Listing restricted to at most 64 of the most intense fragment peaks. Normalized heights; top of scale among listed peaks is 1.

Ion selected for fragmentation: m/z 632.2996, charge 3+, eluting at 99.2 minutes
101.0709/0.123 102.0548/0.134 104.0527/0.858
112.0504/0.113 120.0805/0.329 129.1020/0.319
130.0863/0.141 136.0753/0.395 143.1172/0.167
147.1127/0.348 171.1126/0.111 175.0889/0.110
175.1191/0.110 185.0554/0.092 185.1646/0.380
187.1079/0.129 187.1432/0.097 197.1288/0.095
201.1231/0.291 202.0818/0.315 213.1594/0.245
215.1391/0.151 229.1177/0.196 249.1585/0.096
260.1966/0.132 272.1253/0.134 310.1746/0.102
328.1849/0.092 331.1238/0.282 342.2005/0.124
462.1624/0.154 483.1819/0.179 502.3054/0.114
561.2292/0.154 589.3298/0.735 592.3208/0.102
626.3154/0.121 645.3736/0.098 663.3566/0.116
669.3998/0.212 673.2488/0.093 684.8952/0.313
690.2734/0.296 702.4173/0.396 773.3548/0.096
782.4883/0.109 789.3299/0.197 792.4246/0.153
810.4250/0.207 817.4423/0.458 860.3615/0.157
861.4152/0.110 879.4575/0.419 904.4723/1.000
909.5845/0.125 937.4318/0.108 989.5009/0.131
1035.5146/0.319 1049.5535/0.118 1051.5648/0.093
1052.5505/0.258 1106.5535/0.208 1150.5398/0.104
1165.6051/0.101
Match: SNEMVEVAMSDISNQLK
Conf.: 99%
Alternatives: none in contention
Chemical formula: C77H131N21O30S2 | Calculated mass: 1893.8812 Da | Precursor mass error: -2.2 ppm | Intensity explained: 55%
Annotated peaks:
imm Q: 101.0709
imm E: 102.0548
imm M: 104.0527
y1-H2O: 129.1020
y1-NH3: 130.0863
internal-VA-CO: 143.1172
y1: 147.1127
internal-VA: 171.1126
b2-NH3: 185.0554
internal-IS: 201.1231
b2: 202.0818
internal-VE: 229.1177
y2: 260.1966
internal-VEV-H2O: 310.1746
internal-VEV: 328.1849
b3: 331.1238
b4: 462.1624
y4: 502.3054
b5: 561.2292
y5: 589.3298
b6-NH3: 673.2488
b6: 690.2734
y6: 702.4173
y7: 817.4423
y8: 904.4723
y9: 1035.5146
y10: 1106.5535

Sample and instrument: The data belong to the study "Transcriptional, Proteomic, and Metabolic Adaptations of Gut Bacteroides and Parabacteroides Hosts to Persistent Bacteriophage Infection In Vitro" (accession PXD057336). Digestion of the proteins employed trypsin. Acquisition: HCD on Orbitrap Exploris 480.